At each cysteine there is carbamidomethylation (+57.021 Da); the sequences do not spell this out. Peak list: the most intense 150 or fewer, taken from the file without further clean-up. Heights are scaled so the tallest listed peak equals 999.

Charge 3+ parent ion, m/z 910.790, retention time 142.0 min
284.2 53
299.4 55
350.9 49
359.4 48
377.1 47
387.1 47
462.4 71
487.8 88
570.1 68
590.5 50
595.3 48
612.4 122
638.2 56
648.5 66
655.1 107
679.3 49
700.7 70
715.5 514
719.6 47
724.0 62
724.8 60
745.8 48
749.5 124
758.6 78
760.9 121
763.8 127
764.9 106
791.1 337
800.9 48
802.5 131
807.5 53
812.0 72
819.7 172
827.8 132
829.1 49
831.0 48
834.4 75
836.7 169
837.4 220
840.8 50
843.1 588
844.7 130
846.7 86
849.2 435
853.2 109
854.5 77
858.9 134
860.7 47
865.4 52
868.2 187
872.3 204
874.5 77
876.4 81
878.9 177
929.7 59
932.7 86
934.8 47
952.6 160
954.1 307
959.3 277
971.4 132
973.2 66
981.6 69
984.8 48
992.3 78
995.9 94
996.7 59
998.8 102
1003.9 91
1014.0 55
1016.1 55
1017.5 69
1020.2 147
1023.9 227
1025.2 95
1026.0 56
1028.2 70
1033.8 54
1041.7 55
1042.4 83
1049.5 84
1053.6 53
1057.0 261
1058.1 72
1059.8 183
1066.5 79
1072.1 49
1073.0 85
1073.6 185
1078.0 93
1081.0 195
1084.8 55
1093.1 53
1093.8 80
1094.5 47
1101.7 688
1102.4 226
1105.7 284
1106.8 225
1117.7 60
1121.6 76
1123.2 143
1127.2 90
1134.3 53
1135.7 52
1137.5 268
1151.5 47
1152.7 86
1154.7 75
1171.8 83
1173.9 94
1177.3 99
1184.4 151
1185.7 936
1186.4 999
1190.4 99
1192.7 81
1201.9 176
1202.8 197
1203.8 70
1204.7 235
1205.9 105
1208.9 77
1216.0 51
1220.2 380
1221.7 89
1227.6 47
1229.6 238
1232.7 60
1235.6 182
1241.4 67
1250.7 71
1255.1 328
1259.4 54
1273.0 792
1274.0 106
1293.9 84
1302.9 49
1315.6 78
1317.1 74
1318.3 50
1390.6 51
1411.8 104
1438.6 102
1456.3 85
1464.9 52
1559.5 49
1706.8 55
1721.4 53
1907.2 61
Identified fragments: 377.1 y3 +DSR, 648.5 y6 +AIS, 749.5 y7 +T, 679.3 y12^2, 760.9 y13^2 +Y, 954.1 y16^2 +SWL, 1003.9 y17^2 +V, 1101.7 y19^2 +PV, 1137.5 y20^2 +A, 1185.7 y21^2 +P, 791.1 y21^3, 1273.0 y23^2 +SS, 849.2 y23^3, 1042.4 b19^2, 1078.0 b20^2 +A, 1134.3 b21^2 +I, 1192.7 b12-H2O, 1220.2 y22-H2O^2 or y11
Match: VSSSPAPVVSWLYHNEEVTAISDSR (confidence 0.98)
Chemical formula: C120H184N32O41
Calculated mass: 2729.3297 Da
Matched intensity: 25%
Bond coverage: 13 of 24
Source protein: Neural cell adhesion molecule 2 (NCAM2, A0A3Q1MA33)
Residues: 138-162
Order not fixed by the main ion series: V1-S2, P7-V8, S10-L12, H14-V18, D23-R25

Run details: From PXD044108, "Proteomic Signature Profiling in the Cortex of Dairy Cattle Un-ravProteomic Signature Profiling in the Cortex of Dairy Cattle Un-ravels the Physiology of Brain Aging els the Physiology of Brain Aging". The analysed material came from Bos taurus. Recorded for this sample: material: brain cortex; health: healthy; treatment: adult (7-12 years). The digesting enzyme was trypsin. The peptide ions were fragmented by CID; the mass spectrometer was LTQ Orbitrap. Low-resolution MS/MS; allow 0.5 m/z on fragment masses.